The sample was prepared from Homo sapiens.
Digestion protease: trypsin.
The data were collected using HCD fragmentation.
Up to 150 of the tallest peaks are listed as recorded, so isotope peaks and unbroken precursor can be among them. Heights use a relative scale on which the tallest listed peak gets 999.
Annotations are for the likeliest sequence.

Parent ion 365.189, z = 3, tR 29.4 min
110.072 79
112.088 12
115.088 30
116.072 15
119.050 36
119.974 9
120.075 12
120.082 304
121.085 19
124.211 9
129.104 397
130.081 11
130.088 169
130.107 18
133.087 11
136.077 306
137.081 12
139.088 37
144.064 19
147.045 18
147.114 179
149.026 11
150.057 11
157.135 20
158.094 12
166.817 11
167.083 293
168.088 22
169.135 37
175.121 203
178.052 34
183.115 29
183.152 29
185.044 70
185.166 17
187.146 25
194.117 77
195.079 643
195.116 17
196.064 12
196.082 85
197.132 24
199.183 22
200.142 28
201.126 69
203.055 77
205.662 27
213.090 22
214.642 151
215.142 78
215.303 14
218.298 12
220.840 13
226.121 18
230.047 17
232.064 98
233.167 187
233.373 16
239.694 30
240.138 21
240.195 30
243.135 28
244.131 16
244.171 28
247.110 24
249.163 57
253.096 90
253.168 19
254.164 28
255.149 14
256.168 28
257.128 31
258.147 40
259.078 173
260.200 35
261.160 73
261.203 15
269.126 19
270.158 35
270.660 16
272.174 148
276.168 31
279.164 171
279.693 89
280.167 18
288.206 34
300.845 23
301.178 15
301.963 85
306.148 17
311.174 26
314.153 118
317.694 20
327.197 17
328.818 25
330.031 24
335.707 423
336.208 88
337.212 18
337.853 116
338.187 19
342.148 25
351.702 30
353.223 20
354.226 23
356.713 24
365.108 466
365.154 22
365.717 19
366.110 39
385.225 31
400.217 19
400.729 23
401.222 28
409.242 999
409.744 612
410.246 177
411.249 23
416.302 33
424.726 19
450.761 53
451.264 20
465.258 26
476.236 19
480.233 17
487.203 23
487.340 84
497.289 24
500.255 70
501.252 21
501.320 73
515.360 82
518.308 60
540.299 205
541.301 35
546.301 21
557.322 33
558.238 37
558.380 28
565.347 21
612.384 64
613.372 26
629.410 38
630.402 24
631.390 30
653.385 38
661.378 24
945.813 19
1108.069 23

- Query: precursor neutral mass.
  Subtract 1.00728 from the m/z and multiply the result by 3: 1092.545 Da.

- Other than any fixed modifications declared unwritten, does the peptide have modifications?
  Yes, the peptide carries oxidation on M2.

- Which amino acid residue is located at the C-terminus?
  R, that is, arginine.

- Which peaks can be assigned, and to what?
  175.121 → y1
272.174 → y2
214.642 → y3^2
557.322 → y4
279.164 → y4^2
335.707 → y5^2
409.242 → y6^2
158.094 → y1-NH3
254.164 → y2-H2O
255.149 → y2-NH3
540.299 → y4-NH3
270.158 → y4-H2O^2
653.385 → y5-NH3
327.197 → y5-NH3^2
400.729 → y6-NH3^2
213.090 → b2-CH4SO
259.078 → b2-H2O
112.088 → immonium R-NH3
120.082 → immonium F
121.085 → immonium F M+1
215.142 → y3^2 M+1
270.660 → y4-H2O^2 M+1
336.208 → y5^2 M+1
409.744 → y6^2 M+1
410.246 → y6^2 M+2
541.301 → y4-NH3 M+1

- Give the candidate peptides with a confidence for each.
  EM[+15.9949]FLERPR
Certainty: 0.99

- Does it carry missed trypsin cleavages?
  No, none.

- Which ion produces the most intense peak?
  At m/z 409.242: y6^2, corresponding to the last 6 residues (FLERPR), charge 2+.